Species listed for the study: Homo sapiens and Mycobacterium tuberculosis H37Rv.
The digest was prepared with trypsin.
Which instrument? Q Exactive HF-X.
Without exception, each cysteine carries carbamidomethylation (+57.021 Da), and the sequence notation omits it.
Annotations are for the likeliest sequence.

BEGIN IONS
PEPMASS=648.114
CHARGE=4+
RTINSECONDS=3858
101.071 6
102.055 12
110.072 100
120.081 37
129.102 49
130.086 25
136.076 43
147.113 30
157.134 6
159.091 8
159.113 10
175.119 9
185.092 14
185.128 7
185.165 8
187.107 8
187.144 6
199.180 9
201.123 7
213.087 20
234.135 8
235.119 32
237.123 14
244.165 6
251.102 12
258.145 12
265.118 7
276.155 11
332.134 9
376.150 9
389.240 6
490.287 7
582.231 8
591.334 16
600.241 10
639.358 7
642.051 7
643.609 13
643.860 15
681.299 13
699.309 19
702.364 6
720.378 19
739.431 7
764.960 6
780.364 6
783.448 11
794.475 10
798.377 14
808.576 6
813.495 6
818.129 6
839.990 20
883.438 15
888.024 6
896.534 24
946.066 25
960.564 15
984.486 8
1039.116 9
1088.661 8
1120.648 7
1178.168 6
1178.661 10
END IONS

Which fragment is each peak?
147.113 (y1 +K) | 276.155 (y2 +E) | 389.240 (y3 +L) | 490.287 (y4 +T) | 591.334 (y5 +T) | 720.378 (y6 +E) | 883.438 (y7 +Y) | 984.486 (y8 +T) | 783.448 (y13(2+)) | 839.990 (y14(2+) +L) | 896.534 (y15(2+) +L) | 946.066 (y16(2+) +V) | 1039.116 (y18(2+) +SV) | 1120.648 (y19(2+) +Y) | 1178.168 (y20(2+) +D) | 818.129 (y21(3+) +P) | 235.119 (b2 +HP) | 600.241 (b5 +DYS) | 699.309 (b6 +V) | 798.377 (b7 +V) | 739.431 (b13(2+)) | 129.102 (y1-18) | 130.086 (y1-17) | 258.145 (y2-18) | 702.364 (y6-18) | 888.024 (y15-17(2+)) | 332.134 (b3-18) | 582.231 (b5-18) | 681.299 (b6-18) | 780.364 (b7-18) | 794.475 (b14-18(2+)) | 643.609 (precursor-18(4+)) | 643.860 (precursor-17(4+)) | 157.134 (int. LA-28) | 159.113 (int. SV-28) | 185.092 (int. PD-28) | 185.128 (int. LA) | 187.107 (int. SV) | 213.087 (int. PD) | 237.123 (int. TY-28) | 251.102 (int. YS) | 265.118 (int. TY) | 376.150 (int. PDY) | 102.055 (immonium E) | 110.072 (immonium H) | 136.076 (immonium Y) | 1178.661 (y20(2+) iso1)

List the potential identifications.
  HPDYSVVLLLRLAKTYETTLEK (firm)

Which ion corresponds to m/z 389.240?
Assignment for m/z 389.240: y3, i.e. the last 3 residues (LEK), charge 1+.

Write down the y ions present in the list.
y1, y2, y3, y4, y5, y6, y7, y8, y13, y14, y15, y16, y18, y19, y20 and y21.